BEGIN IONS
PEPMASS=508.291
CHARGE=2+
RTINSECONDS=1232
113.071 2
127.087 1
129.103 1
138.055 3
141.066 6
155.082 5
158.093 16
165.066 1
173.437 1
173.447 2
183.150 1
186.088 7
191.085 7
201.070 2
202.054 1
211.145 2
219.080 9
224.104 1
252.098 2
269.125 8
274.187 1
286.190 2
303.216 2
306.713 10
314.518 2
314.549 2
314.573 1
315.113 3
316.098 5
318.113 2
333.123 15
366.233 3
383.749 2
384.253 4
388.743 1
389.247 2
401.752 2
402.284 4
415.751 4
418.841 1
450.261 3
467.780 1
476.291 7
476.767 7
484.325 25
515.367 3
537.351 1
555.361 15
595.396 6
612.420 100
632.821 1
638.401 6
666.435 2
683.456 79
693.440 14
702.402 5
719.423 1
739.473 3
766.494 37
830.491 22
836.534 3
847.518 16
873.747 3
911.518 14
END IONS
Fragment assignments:
- 303.216: y(2)
- 402.284: y(3)
- 515.367: y(4)
- 612.420: y(5)
- 306.713: y(5)²⁺
- 683.456: y(6)
- 830.491: y(7)
- 415.751: y(7)²⁺
- 186.088: b(2)
- 333.123: b(3)
- 129.103: y(1)-H2O
- 286.190: y(2)-NH3
- 595.396: y(5)-NH3
- 666.435: y(6)-NH3
- 766.494: y(7)-CH4SO
- 383.749: y(7)-CH4SO²⁺
- 269.125: b(3)-CH4SO
- 315.113: b(3)-H2O
- 316.098: b(3)-NH3
- 158.093: a(2)
- 476.291: p-CH4SO²⁺
- 183.150: internal PL-CO
- 191.085: internal AM[Oxidation]-CO
- 211.145: internal PL
- 219.080: internal AM[Oxidation]
Possible identities:
1. NAM[Oxidation]APLVRK 99%
PTMs: oxidation on M3
Formula: C43H78N14O12S
Calculated monoisotopic mass: 1014.5644 Da
Matched intensity: 68%
Bonds covered: 6 of 8
Source protein: Neuronal acetylcholine receptor subunit alpha-5 (CHRNA5, P30532)
Position in protein: 346-354
Organism: Homo sapiens
Precursor neutral mass: 1014.567 Da
Order not shown by the fragments: N1-A2, R8-K9

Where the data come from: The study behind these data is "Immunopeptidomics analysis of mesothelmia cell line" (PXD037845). Species sampled: Homo sapiens. Protease: none. The mass spectrometer was Orbitrap Fusion.